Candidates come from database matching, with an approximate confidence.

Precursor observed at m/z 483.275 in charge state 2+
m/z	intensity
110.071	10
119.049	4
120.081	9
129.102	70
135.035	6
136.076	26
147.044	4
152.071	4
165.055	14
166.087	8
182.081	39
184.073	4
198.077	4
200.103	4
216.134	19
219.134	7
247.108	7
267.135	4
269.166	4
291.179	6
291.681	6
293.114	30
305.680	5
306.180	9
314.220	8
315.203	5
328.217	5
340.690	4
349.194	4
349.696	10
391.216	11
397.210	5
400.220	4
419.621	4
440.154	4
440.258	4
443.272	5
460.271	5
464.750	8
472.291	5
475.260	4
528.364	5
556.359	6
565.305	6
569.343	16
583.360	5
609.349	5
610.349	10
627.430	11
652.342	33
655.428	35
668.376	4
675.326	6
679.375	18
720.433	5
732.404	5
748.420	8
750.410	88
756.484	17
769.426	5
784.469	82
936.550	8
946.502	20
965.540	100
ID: SKARIVEY (confidence 99%)
PTMs: none | From protein: ATP synthase peripheral stalk subunit d, mitochondrial (ATP5PD, O75947) | Location: 108-115 | Residues the ladder does not order: S1-K2
Ion assignments:
965.540	p
750.410	y6
784.469	b7
182.081	y1
655.428	b6
293.114	y2-H2O
136.076	immonium Y
216.134	b2
679.375	y5
627.430	a6
556.359	b5
443.272	b4
528.364	a5
328.217	b6++
732.404	y6-H2O
269.166	b3-H2O

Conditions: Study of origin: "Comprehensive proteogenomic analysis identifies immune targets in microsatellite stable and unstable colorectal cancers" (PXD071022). Material from Homo sapiens was analysed. Conditions of this sample: material: primary tumor tissue (colon); clinical group: colorectal adenocarcinoma; extract: HLA class I peptides (W6/32 immunoprecipitation). Protease: none. Data were collected on Orbitrap Ascend.